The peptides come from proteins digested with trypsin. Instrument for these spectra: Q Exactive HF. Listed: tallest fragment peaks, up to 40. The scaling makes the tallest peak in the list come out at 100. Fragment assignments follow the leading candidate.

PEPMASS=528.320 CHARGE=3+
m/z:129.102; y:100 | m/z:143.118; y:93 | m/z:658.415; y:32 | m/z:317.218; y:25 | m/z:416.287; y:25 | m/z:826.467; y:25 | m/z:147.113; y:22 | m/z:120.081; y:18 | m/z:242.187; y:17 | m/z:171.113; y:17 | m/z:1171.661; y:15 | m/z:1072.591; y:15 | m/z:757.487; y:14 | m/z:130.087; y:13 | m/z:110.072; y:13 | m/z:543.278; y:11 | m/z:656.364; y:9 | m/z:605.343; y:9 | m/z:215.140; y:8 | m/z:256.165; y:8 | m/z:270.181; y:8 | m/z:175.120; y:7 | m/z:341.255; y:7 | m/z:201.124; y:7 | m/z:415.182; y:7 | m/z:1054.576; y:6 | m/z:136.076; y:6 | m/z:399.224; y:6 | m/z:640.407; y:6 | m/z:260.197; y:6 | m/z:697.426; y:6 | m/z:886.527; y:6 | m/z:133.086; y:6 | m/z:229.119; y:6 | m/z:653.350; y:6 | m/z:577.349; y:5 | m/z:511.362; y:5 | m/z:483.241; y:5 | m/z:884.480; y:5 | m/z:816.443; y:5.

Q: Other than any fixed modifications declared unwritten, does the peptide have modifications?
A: None.

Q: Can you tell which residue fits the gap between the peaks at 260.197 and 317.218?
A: A residue mass of 57.021, that of glycine (G), matches the observed gap of 57.021.

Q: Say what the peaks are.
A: y1 = 147.113 | y2 = 260.197 | y3 = 317.218 | y4 = 416.287 | y6 = 658.415 | y7 = 757.487 | y8 = 886.527 | y10 = 1072.591 | y11 = 1171.661 | b2 = 171.113 | b5 = 511.362 | b7 = 697.426 | b8 = 826.467 | b10 = 1054.576 | y1-H2O = 129.102 | y1-NH3 = 130.087 | y2-H2O = 242.187 | y6-H2O = 640.407 | a2 = 143.118 | internal EV-CO = 201.124 | internal EV = 229.119 | internal IVG = 270.181 | internal IKV = 341.255 | internal EIVG = 399.224 | internal VGEE = 415.182

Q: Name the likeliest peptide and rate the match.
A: GIIKVGEEVEIVGIK (0.85) / GIIKVGEEVEIVGLK (0.15)